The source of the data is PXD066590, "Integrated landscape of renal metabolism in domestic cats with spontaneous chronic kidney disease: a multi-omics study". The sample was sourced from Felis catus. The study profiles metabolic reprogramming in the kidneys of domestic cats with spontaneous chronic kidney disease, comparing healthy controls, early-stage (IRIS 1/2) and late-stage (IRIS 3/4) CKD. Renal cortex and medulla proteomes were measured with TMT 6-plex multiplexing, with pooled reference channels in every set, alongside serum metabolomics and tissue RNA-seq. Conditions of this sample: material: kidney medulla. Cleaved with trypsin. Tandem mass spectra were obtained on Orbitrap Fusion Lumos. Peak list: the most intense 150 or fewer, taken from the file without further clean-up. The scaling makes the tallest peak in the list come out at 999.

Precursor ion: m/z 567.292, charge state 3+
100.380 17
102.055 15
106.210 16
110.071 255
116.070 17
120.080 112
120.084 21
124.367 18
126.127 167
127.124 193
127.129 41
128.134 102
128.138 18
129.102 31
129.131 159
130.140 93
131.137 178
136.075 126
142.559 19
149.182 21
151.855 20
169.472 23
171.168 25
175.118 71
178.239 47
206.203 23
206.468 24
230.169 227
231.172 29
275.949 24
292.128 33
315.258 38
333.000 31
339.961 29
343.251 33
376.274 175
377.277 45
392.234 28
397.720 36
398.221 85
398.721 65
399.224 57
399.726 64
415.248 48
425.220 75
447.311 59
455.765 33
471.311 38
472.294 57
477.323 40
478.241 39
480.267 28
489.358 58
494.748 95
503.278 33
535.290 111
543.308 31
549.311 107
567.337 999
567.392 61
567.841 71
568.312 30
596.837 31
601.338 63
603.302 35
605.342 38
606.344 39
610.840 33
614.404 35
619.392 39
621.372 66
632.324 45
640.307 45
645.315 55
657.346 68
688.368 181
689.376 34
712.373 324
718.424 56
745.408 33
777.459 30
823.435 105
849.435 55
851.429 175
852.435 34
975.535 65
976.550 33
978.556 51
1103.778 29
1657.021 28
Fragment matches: 175.118 is y1, 549.311 is y4, 712.373 is y5, 849.435 is y6, 425.220 is y6^2, 343.251 is b1, 472.294 is b2, 601.338 is b3, 688.368 is b4, 851.429 is b5, 494.748 is b6^2, 640.307 is b8^2, 315.258 is a1, 823.435 is a5, 292.128 is int YQ, 102.055 is imm E, 110.071 is imm H, 120.080 is imm F, 136.075 is imm Y, 230.169 is cleaved tag, 126.127 is tag reporter, 127.124 is tag reporter, 127.129 is tag reporter, 128.134 is tag reporter, 128.138 is tag reporter, 129.131 is tag reporter, 130.140 is tag reporter, 131.137 is tag reporter, 231.172 is cleaved tag 13C, 689.376 is b4 13C, 852.435 is b5 13C
Putative peptide: (tmt)-LEESYHYQVFR
Assignment confidence: 0.99
Chemical formula: C76[13C]4H115N18[15N]O22; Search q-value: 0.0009; Protein match: Spectrin alpha, erythrocytic 1 (SPTA1, A0ABI7X200); Protein positions: 40-50; Protein's organism: Felis catus; Neutral mass: 1698.854 Da; Order not shown by the fragments: V9-F10